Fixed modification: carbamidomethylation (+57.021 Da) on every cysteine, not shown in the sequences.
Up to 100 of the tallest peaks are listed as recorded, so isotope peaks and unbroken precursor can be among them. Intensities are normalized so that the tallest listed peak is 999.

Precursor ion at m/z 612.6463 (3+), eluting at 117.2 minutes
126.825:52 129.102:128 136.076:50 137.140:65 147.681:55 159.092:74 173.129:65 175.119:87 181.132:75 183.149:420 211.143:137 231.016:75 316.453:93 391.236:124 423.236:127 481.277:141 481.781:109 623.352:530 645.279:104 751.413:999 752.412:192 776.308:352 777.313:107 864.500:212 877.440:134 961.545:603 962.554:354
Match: MESAELDVPIQSIFTR, high
Modifications: none; Chemical formula: C80H130N20O27S; Precursor mass error: +1.9 ppm; Explained intensity: 80%; Source protein: Thrombospondin-1 (Thbs1, P35441); Position in protein: 174-189; Protein's organism: Mus musculus; Observed mass: 1834.917 Da
Matched peaks: 751.413 [y6]; 961.545 [y8]; 623.352 [y5]; 183.149 [int(PI-CO)]; 962.554 [y8 iso1]; 776.308 [b7]; 864.500 [y7]; 752.412 [y6 iso1]; 481.277 [y8²⁺]; 211.143 [int(PI)]; 423.236 [y3]; 481.781 [y8²⁺ iso1]; 777.313 [b7 iso1]; 175.119 [y1]

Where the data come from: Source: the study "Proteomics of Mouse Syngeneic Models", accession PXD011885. Sample origin: Mus musculus. Sample conditions: strain: 4T1; tumor type: breast cancer; extract: membrane-enriched fraction. Protein cleavage by trypsin. The spectra come from Q Exactive, and fragmentation was by HCD.